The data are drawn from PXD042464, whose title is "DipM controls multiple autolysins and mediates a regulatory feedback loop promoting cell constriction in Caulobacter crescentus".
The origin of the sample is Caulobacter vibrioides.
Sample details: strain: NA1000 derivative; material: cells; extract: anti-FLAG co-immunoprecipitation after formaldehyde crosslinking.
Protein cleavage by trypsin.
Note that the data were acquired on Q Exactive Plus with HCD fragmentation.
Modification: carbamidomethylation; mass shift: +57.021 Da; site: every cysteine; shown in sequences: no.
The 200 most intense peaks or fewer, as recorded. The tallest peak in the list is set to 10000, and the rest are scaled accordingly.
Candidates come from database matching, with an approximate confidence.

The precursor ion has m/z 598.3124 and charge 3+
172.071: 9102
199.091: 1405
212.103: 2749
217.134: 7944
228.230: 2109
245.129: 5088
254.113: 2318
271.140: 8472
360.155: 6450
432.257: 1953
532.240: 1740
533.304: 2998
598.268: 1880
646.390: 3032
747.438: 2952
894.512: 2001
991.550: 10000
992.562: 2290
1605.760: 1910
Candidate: NGVPFDTAPFTITSGIR 99%
Mods: none; Chemical formula: C81H125N21O25; Monoisotopic mass: 1791.9155 Da; Explained intensity: 87%; Protein's organism: Caulobacter vibrioides; Precursor neutral mass: 1791.915 Da; Residues whose order the peaks leave open: N1-G2, P4-A8, S14-R17
Peak assignments:
172.071	b2
217.134	internal PF-28
245.129	internal PF
254.113	b3-17
271.140	b3
360.155	internal PFD
432.257	y4
532.240	internal PFDTA
533.304	y5
646.390	y6
747.438	y7
894.512	y8
991.550	y9
992.562	y9 iso1